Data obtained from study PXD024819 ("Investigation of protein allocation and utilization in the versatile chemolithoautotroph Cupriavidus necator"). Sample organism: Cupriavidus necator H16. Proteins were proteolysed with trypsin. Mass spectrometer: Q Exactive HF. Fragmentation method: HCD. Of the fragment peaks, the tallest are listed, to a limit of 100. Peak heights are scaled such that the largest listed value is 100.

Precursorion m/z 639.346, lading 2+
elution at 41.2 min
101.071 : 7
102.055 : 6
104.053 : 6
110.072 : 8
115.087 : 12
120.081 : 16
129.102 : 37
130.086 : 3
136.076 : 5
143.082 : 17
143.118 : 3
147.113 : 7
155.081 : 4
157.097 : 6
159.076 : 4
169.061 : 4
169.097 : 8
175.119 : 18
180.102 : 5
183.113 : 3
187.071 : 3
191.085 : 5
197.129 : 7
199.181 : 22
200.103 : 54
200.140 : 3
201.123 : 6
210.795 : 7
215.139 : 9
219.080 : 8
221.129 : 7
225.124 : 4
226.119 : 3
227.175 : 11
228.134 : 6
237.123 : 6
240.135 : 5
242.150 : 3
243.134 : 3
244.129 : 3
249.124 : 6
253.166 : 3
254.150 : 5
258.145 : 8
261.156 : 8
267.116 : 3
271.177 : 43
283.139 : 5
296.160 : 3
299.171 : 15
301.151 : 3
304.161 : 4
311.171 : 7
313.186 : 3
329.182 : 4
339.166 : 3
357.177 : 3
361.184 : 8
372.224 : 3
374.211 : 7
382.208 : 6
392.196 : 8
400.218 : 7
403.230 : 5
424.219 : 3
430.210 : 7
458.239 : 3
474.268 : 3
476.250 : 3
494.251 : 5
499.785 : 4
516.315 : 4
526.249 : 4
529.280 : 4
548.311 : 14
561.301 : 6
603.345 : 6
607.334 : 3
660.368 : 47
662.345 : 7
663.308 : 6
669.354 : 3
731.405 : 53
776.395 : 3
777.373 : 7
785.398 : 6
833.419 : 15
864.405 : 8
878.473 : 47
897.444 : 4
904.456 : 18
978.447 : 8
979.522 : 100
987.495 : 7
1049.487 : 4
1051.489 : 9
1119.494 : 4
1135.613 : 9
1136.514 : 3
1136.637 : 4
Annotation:
175.119,y1 +R
304.161,y2 +E
403.230,y3 +V
516.315,y4 +L
603.345,y5 +S
660.368,y6 +G
731.405,y7 +A
878.473,y8 +F
979.522,y9 +T
1135.613,y11 +GV
143.082,b2 +AA
200.103,b3 +G
299.171,b4 +V
400.218,b5 +T
382.208,b5-H2O
529.280,b6-H2O
115.087,a2
271.177,a4
372.224,a5
129.102,int. GV-CO
157.097,int. GV
183.113,int. VT-H2O
201.123,int. VT
221.129,int. TF-CO
228.134,int. AGV
240.135,int. GVT-H2O
249.124,int. TF
258.145,int. GVT
329.182,int. AGVT
102.055,imm E
120.081,imm F
Leading candidate: AAGVTFAGSLVER - near certain, 99%
Monoisotopic mass: 1276.6776 Da
Share of listed intensity explained: 59%
Observed mass: 1276.677 Da